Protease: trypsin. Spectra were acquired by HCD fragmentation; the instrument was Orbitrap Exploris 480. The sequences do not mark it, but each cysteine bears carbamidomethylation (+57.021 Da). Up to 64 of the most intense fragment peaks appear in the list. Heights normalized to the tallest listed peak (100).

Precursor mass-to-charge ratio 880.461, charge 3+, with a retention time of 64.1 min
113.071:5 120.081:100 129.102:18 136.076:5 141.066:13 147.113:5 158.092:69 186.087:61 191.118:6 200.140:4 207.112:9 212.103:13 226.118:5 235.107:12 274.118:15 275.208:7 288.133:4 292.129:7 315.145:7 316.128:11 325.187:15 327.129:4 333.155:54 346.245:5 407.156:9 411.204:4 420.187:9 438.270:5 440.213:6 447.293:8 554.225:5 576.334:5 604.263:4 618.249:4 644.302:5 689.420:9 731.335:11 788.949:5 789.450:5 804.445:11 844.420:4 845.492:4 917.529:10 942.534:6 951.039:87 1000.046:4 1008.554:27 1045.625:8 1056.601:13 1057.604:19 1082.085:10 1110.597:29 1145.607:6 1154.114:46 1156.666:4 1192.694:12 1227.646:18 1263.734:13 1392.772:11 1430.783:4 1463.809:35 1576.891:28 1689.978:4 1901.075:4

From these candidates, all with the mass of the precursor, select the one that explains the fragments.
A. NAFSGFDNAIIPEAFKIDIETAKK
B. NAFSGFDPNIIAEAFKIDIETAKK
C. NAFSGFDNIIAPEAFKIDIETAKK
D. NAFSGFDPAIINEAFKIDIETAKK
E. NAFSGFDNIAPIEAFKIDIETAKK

Option: B; peptide: NAFSGFDPNIIAEAFKIDIETAKK. Matched b and y ions stand at 22 for A, 27 for B, 22 for C, 22 for D and 22 for E.

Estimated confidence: very high, 99%
Identified fragments: 147.11 -> y1 | 275.21 -> y2 | 346.25 -> y3 | 447.29 -> y4 | 576.33 -> y5 | 689.42 -> y6 | 804.45 -> y7 | 917.53 -> y8 | 1045.63 -> y9 | 1192.69 -> y10 | 1263.73 -> y11 | 1392.77 -> y12 | 1463.81 -> y13 | 1576.89 -> y14 | 788.95 -> y14++ | 1689.98 -> y15 | 845.49 -> y15++ | 1901.08 -> y17 | 951.04 -> y17++ | 1008.55 -> y18++ | 1082.09 -> y19++ | 1110.60 -> y20++ | 1154.11 -> y21++ | 1227.65 -> y22++ | 186.09 -> b2 | 333.16 -> b3 | 420.19 -> b4 | 129.10 -> y1-H2O | 942.53 -> y17-NH3++ | 1000.05 -> y18-NH3++ | 1145.61 -> y21-NH3++ | 315.15 -> b3-H2O | 316.13 -> b3-NH3 | 158.09 -> a2 | 200.14 -> int. AK | 207.11 -> int. FS-CO | 212.10 -> int. PN | 235.11 -> int. FS | 274.12 -> int. FSG-H2O | 292.13 -> int. FSG | 325.19 -> int. PNI | 327.13 -> int. DPN | 407.16 -> int. SGFD | 438.27 -> int. PNII | 440.21 -> int. DPNI | 120.08 -> F immonium | 789.45 -> y14++ 13C